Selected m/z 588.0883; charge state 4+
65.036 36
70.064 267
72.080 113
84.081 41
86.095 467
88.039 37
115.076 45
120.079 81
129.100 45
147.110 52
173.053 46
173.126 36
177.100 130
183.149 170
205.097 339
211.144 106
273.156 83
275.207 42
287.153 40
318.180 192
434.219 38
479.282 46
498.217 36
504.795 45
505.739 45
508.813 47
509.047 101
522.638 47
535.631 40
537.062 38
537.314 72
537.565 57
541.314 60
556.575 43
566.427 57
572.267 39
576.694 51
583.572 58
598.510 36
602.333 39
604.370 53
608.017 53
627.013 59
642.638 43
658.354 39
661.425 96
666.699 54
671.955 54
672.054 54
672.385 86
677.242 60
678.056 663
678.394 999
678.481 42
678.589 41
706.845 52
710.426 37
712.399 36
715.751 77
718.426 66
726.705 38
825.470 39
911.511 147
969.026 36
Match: GFLPLSNGQDIIRPLENPIKK
Posterior probability: 0.90
Not ruled out: none
Elemental formula: C107H177N29O30 | Theoretical neutral mass: 2348.3216 Da | Error: +1.1 ppm | Matched intensity: 67% | Precursor neutral mass: 2348.324 Da | Order not fixed by the main ion series: G1-F2, P4-L5, S6-Q9, D10-I11, I12-I19
Assigned peaks: 678.394 y18(3+) 13C, 678.056 y18(3+), 86.095 immonium L/I, 205.097 b2, 70.064 immonium P, 318.180 b3, 183.149 int. LP-28, 911.511 y16(2+), 177.100 a2, 211.144 int. LP, 120.079 immonium F, 715.751 y19(3+), 537.314 y19(4+) 13C, 718.426 y12(2+), 537.565 y19(4+) 13C2, 604.370 y10(2+), 608.017 y16(3+), 147.110 y1, 275.207 y2, 84.081 immonium K-17, 537.062 y19(4+), 88.039 immonium D, 710.426 y6-18

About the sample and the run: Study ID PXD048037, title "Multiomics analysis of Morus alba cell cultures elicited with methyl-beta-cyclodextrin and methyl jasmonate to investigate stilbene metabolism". The origin of the sample is Morus alba. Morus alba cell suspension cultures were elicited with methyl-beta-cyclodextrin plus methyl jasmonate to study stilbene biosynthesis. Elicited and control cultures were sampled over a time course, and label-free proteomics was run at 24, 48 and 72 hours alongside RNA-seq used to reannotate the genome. Sample details: material: suspension culture cells; extract: total protein, phenol extraction, tryptic digest; time: 72 h. Proteins were subjected to digestion with trypsin. Spectra from 6550 iFunnel Q-TOF LC/MS, fragmentation method CID.